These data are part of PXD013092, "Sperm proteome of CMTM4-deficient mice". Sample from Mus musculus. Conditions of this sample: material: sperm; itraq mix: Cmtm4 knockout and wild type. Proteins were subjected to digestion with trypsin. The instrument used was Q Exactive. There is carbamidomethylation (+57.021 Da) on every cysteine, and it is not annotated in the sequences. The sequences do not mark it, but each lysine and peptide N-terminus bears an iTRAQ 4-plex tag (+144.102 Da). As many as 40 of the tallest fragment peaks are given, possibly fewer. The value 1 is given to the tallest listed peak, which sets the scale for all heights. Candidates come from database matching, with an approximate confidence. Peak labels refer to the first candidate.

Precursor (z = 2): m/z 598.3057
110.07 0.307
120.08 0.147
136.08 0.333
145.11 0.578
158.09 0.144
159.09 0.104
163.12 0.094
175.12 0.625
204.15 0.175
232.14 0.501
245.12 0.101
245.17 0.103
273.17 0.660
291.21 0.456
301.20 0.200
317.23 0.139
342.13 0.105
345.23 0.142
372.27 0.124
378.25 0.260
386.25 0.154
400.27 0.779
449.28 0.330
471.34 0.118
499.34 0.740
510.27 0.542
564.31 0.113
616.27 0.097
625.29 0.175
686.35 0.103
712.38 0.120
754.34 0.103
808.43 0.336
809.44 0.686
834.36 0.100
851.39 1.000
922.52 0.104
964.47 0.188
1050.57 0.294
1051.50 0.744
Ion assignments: 175.12 y1 +R | 510.27 y4 +TFS | 625.29 y5 +D | 754.34 y6 +E | 851.39 y7 +P | 964.47 y8 +L | 232.14 b1 +S | 345.23 b2 +L | 686.35 b5 +PED | 158.09 y1-NH3 | 245.12 y2-NH3 | 834.36 y7-NH3 | 204.15 a1 | 317.23 a2 | 342.13 internal-PED | 120.08 Imm-F | 145.11 cleaved tag
ID: SLPEDTFSR
Confidence in the match: confident
Calculated mass: 1194.6003 Da
Error: -2.8 ppm
Share of listed intensity explained: 40%
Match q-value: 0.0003
Source protein: Huntingtin (Htt, P42859)
Stretches of unproven order: T6-S8